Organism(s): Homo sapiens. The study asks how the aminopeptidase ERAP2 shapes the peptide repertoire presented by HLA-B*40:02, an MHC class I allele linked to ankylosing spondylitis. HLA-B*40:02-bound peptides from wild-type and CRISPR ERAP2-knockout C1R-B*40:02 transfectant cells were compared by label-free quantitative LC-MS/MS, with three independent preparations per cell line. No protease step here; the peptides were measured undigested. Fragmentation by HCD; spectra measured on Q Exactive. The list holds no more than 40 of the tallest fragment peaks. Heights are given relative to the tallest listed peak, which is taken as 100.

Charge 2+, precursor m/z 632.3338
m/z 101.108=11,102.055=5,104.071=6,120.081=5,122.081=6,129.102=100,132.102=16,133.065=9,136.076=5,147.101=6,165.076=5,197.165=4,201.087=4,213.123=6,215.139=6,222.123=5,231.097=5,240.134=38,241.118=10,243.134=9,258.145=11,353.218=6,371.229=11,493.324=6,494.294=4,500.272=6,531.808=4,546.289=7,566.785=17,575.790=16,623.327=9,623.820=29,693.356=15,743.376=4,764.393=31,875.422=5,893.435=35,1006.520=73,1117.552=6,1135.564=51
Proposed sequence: KELEAFREEL (near certain, 99%)
Elemental formula: C56H90N14O19
Theoretical neutral mass: 1262.6507 Da
Mass error: +1.9 ppm
Intensity explained: 67%
Bond coverage: 7 of 9
Protein: Alpha-2-macroglobulin receptor-associated protein (LRPAP1, P30533)
Species: Homo sapiens
Fragment annotation:
mz,ion
1006.52,y8
1135.56,y9
240.13,b2-H2O
893.44,y7
764.39,y6
623.82,precursor-NH3²⁺
566.79,b9²⁺
132.10,y1
693.36,y5
258.15,b2
101.11,a1
371.23,b3
241.12,b2-NH3
623.33,precursor-H2O²⁺
243.13,y2-H2O
546.29,y4
1117.55,y9-H2O
353.22,b3-H2O
500.27,b4
102.06,Imm-E
120.08,Imm-F
875.42,y7-H2O
201.09,internal-EA